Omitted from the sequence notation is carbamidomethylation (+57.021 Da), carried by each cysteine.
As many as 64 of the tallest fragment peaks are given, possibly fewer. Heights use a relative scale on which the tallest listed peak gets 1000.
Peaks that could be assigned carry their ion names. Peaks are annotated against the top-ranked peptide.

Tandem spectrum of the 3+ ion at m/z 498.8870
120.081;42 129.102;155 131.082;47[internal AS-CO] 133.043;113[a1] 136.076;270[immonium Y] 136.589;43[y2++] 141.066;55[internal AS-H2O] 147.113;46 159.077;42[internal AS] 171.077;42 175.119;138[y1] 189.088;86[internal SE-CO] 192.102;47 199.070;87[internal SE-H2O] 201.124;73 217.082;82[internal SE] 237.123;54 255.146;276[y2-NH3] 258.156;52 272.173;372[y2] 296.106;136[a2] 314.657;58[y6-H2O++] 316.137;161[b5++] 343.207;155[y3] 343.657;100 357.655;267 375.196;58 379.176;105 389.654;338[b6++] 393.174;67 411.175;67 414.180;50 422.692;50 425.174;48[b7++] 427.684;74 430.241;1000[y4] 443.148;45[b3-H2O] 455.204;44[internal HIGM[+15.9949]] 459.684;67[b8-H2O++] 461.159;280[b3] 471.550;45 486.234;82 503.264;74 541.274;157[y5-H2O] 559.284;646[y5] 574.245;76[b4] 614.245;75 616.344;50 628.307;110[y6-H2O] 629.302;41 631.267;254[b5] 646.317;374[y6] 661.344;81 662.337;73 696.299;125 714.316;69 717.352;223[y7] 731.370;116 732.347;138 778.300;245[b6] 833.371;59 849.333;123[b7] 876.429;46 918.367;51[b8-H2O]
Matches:
- CYHIGM[+15.9949]ASESAPR: firm, 99%
Chemical formula: C61H95N19O21S2
Share of listed intensity explained: 72%
Cleavages seen: 10 of 12
Protein match: B30.2/SPRY domain-containing protein (si:ch211-14a17.10, A0A8P4GA14)
Species: Dicentrarchus labrax
Neutral mass: 1493.639 Da
Probable co-eluting peptide: KITCSAVDIQNNK, charge 3, m/z 497.59; its peaks: y1 147.113, y3 375.196, b4 503.264, y5 616.344, y6 731.370

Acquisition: Sample organism: Dicentrarchus labrax. Peptides were generated by digestion with trypsin. Measured on Orbitrap Exploris 480.